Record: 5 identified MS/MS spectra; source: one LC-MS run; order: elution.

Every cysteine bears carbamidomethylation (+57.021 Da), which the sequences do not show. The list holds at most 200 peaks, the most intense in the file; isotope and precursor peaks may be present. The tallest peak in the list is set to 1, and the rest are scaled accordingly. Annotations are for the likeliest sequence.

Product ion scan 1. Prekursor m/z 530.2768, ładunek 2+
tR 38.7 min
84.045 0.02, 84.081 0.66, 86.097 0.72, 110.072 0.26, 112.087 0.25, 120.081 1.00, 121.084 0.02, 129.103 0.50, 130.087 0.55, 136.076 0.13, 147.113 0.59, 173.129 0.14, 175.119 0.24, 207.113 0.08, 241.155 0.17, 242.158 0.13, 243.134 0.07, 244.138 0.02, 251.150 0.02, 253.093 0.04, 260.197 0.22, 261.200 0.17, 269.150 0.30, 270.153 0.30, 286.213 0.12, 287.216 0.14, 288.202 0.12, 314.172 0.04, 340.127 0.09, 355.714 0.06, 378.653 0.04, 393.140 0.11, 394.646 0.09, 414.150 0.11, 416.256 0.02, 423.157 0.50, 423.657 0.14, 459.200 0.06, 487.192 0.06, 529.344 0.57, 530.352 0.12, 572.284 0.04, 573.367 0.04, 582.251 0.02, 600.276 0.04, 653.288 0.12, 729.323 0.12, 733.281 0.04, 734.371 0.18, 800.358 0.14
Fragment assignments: 147.113 [y1+ +K], 260.197 [y2+ +I], 573.367 [y5+ +LEA], 355.714 [y6++ +H], 487.192 [b4+], 600.276 [b5+ +L], 729.323 [b6+ +E], 800.358 [b7+ +A], 129.103 [y1-H2O+], 130.087 [y1-NH3+], 207.113 [a2+], 459.200 [a4+], 572.284 [a5+], 243.134 [internal LE], 251.150 [internal HL], 253.093 [internal DH], 314.172 [internal LEA], 340.127 [internal SDH], 84.045 [E-H2O immonium], 84.081 [K-NH3 immonium], 86.097 [L/I immonium], 110.072 [H immonium], 120.081 [F immonium], 121.084 [F immonium isotope], 244.138 [internal LE isotope]
Suggested sequence: FSDHLEAIK
Est. probability: 0.99
Other candidates: n/a
Calculated mass: 1058.5397 Da; Cleavages seen: 6 of 8; Order taken from the database: F1-D3

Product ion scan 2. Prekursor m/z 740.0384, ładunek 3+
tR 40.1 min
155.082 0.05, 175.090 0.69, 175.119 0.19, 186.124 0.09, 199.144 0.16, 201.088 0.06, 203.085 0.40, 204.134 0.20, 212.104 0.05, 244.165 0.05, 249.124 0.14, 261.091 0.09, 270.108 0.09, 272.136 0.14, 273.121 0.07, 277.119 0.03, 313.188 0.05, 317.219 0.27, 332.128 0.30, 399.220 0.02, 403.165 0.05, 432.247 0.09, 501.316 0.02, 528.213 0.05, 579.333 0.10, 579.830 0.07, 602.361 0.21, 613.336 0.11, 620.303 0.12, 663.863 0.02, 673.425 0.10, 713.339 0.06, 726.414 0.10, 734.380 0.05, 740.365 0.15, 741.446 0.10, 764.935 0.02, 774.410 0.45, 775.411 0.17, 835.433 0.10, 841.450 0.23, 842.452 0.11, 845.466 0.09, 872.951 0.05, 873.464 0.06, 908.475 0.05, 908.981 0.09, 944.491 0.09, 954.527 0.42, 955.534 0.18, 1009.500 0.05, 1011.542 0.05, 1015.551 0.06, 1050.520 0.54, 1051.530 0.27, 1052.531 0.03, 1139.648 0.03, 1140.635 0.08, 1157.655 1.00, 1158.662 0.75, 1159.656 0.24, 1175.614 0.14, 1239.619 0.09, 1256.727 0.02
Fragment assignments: 204.134 [y2+ +GK], 317.219 [y3+ +I], 432.247 [y4+ +D], 673.425 [y6+ +KI], 845.466 [y8+ +GD], 1157.655 [y11+ +PSK], 579.333 [y11++], 1256.727 [y12+ +V], 872.951 [y17++], 908.475 [y18++ +A], 203.085 [b2+ +AM], 332.128 [b3+ +E], 403.165 [b4+ +A], 186.124 [y2-H2O+], 1139.648 [y11-H2O+], 1140.635 [y11-NH3+], 175.090 [a2+], 201.088 [internal EA], 261.091 [internal ME], 273.121 [internal SAN], 313.188 [internal PSK], 579.830 [y11++ isotope], 908.981 [y18++ isotope], 1158.662 [y11+ isotope], 1159.656 [y11+ 2nd isotope]
Suggested sequence: AMEAASESANVPSKGDKIDIGK
Est. probability: 0.99
Other candidates: n/a
Calculated mass: 2217.0947 Da; Cleavages seen: 11 of 21; Order taken from the database: A1-M2, S6-N10, P12-K14, G15-D16, K17-I18, G21-K22

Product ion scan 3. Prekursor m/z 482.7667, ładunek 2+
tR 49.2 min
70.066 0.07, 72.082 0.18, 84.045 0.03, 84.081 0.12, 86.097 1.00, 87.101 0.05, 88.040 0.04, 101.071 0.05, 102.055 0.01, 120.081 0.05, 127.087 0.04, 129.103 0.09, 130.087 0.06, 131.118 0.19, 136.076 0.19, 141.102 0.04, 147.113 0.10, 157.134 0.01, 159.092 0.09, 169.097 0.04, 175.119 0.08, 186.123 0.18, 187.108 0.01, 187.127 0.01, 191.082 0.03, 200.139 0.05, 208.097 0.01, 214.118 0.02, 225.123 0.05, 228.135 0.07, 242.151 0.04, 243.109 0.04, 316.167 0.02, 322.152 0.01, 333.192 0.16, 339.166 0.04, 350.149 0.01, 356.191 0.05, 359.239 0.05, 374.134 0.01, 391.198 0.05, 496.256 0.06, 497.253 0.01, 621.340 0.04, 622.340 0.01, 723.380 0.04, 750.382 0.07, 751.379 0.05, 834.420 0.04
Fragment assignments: 147.113 [y1+ +K], 333.192 [y2+ +W], 496.256 [y3+ +Y], 723.380 [y5+ +NL], 242.151 [b2+ +LQ], 356.191 [b3+ +N], 129.103 [y1-H2O+], 130.087 [y1-NH3+], 316.167 [y2-NH3+], 834.420 [y6-NH3+], 225.123 [b2-NH3+], 339.166 [b3-NH3+], 200.139 [internal NL-CO], 228.135 [internal NL], 243.109 [internal QN], 322.152 [internal YW-CO], 350.149 [internal YW], 391.198 [internal NLY], 84.045 [Q-NH3 immonium], 84.081 [K-NH3 immonium], 86.097 [L/I immonium], 101.071 [Q immonium], 136.076 [Y immonium], 159.092 [W immonium], 87.101 [L/I immonium isotope]
Suggested sequence: LQNLYWK
Est. probability: 0.99
Other candidates: n/a
Calculated mass: 963.5178 Da; Cleavages seen: 5 of 6; Order taken from the database: L1-Q2

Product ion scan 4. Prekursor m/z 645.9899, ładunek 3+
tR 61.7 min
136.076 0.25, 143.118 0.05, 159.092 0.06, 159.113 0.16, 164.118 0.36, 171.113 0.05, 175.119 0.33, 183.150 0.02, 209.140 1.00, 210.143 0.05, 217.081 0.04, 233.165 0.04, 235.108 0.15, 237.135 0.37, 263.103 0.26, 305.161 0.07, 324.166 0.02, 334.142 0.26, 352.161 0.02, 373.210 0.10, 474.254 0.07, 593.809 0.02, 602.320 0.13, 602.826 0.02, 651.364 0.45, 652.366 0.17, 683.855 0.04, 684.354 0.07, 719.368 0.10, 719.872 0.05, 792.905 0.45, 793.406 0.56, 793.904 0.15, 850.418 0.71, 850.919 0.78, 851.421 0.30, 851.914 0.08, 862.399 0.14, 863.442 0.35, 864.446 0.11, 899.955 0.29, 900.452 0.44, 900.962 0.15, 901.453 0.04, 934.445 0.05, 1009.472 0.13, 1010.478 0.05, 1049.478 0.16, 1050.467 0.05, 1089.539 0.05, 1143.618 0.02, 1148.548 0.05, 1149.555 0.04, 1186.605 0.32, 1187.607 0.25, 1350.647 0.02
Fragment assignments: 175.119 [y1+ +R], 651.364 [y5+], 863.442 [y7+ +PD], 602.320 [y10++ +PSR], 683.855 [y11++ +Y], 719.368 [y12++ +A], 792.905 [y13++ +F], 850.418 [y14++ +D], 899.955 [y15++ +V], 237.135 [b2+ +HV], 352.161 [b3+ +D], 305.161 [y2-NH3+], 1089.539 [y9-NH3+], 1186.605 [y10-NH3+], 593.809 [y10-NH3++], 209.140 [a2+], 324.166 [a3+], 235.108 [internal AY], 263.103 [internal DF], 334.142 [internal DFA], 136.076 [Y immonium], 210.143 [a2+ isotope], 602.826 [y10++ isotope], 652.366 [y5+ isotope], 719.872 [y12++ isotope], 793.406 [y13++ isotope], 793.904 [y13++ 2nd isotope], 850.919 [y14++ isotope], 851.421 [y14++ 2nd isotope], 864.446 [y7+ isotope], 900.452 [y15++ isotope], 1187.607 [y10-NH3+ isotope]
Suggested sequence: HVDFAYPSRPDVMVFR
Est. probability: 0.99
Other candidates: n/a
Calculated mass: 1934.9461 Da; Cleavages seen: 9 of 15; Order taken from the database: P7-R9, P10-D11, V12-F15

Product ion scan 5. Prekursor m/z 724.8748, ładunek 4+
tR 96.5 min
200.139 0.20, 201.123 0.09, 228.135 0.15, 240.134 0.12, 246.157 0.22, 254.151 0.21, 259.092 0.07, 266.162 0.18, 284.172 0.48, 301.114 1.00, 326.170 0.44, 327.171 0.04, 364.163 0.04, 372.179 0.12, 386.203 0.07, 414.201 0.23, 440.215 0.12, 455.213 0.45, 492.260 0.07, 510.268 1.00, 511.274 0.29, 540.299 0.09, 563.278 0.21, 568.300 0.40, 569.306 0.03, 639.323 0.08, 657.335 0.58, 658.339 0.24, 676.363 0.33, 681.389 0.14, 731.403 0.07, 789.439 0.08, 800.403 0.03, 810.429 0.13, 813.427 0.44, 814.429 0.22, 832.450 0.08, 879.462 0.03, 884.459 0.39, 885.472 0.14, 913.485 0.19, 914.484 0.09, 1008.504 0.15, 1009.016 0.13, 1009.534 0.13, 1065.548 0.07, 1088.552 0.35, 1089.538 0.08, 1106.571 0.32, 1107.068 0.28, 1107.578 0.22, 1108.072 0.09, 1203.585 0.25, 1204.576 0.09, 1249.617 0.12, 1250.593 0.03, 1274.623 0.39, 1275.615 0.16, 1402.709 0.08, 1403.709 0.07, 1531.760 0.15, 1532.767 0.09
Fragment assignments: 284.172 [y2+ +HK], 510.268 [y4+ +PE], 657.335 [y5+ +F], 813.427 [y7+ +GV], 884.459 [y8+ +A], 1088.552 [y10+ +GF], 1203.585 [y11+ +D], 1274.623 [y12+ +A], 1402.709 [y13+ +K], 1531.760 [y14+ +E], 879.462 [y16++ +LI], 1008.504 [y18++ +EE], 1106.571 [y20++ +PV], 301.114 [b3+ +DAN], 414.201 [b4+ +L], 266.162 [y2-H2O+], 492.260 [y4-H2O+], 639.323 [y5-H2O+], 386.203 [a4+], 200.139 [internal KA], 201.123 [internal SI], 228.135 [internal NL], 259.092 [internal EE], 326.170 [internal PVE], 364.163 [internal PEH], 372.179 [internal EEL], 455.213 [internal PVEE], 568.300 [internal PVEEL], 327.171 [internal PVE isotope], 511.274 [y4+ isotope], 569.306 [internal PVEEL isotope], 658.339 [y5+ isotope], 814.429 [y7+ isotope], 1107.068 [y20++ isotope], 1107.578 [y20++ 2nd isotope], 1108.072 [y20++ 3rd isotope], 1275.615 [y12+ isotope], 1403.709 [y13+ isotope], 1532.767 [y14+ isotope]
Suggested sequence: DANLASIPVEELIEKADGFAGVFPEHK
Est. probability: 0.99
Other candidates: n/a
Calculated mass: 2895.4654 Da; Cleavages seen: 15 of 26; Order taken from the database: D1-N3, A5-I7, P8-V9, G18-F19, G21-V22, P24-E25, H26-K27

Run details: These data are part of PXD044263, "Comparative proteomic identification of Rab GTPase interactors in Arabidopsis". Organism: Arabidopsis thaliana. Sample details: strain: Col-0; material: roots; treatment: naphthyl acetic acid; dose: 5 µM; time: 3 days after treatment (17 days growth); medium: 0.3x Murashige and Skoog, 1% sucrose, liquid; extract: anti-GFP co-immunoprecipitation of crosslinked microsomes. The peptides come from proteins digested with trypsin. Analysis was carried out on Q Exactive.